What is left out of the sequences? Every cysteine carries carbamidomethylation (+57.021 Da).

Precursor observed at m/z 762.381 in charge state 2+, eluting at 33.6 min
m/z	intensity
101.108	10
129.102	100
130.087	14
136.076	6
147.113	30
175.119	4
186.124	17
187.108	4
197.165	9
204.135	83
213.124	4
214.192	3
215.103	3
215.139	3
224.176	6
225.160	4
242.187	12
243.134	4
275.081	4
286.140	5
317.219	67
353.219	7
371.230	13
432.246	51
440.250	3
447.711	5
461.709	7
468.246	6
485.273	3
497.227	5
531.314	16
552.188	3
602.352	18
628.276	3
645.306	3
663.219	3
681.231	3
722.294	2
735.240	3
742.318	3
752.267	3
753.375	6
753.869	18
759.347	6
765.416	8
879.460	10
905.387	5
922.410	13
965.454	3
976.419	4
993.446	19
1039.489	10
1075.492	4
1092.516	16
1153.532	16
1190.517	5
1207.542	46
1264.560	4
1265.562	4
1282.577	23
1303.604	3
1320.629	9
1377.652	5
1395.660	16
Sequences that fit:
* KLENCNYAVDLGK (near certain)
Elemental formula: C65H106N18O22S | Calculated mass: 1522.7450 Da | Share of listed intensity explained: 95% | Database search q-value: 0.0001 | Protein match: Plastin-2 (Lcp1, Q61233) | Protein positions: 456-468
Fragment assignments:
* 147.113 = y1
* 204.135 = y2
* 317.219 = y3
* 432.246 = y4
* 531.314 = y5
* 602.352 = y6
* 765.416 = y7
* 879.460 = y8
* 1039.489 = y9
* 1153.532 = y10
* 1282.577 = y11
* 1395.660 = y12
* 242.187 = b2
* 371.230 = b3
* 485.273 = b4
* 645.306 = b5
* 759.347 = b6
* 922.410 = b7
* 461.709 = b7++
* 993.446 = b8
* 497.227 = b8++
* 1092.516 = b9
* 1207.542 = b10
* 1320.629 = b11
* 1377.652 = b12
* 129.102 = y1-H2O
* 130.087 = y1-NH3
* 186.124 = y2-H2O
* 187.108 = y2-NH3
* 1264.560 = y11-H2O
* 224.176 = b2-H2O
* 225.160 = b2-NH3
* 353.219 = b3-H2O
* 468.246 = b4-NH3
* 628.276 = b5-NH3
* 742.318 = b6-NH3
* 905.387 = b7-NH3
* 976.419 = b8-NH3
* 1075.492 = b9-NH3
* 1190.517 = b10-NH3
* 1303.604 = b11-NH3
* 101.108 = a1
* 214.192 = a2
* 965.454 = a8
* 753.375 = p-H2O++
* 753.869 = p-NH3++
* 215.103 = int VD
* 215.139 = int LE-CO
* 243.134 = int LE
* 275.081 = int NC
* 286.140 = int AVD
* 552.188 = int NCNY
* 136.076 = imm Y
* 1265.562 = y11-H2O iso1

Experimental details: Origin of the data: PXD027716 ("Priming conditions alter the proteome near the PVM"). Organism of origin: Mus musculus. Proteolysis was carried out with trypsin. MS2 spectra: HCD, acquired on Q Exactive HF.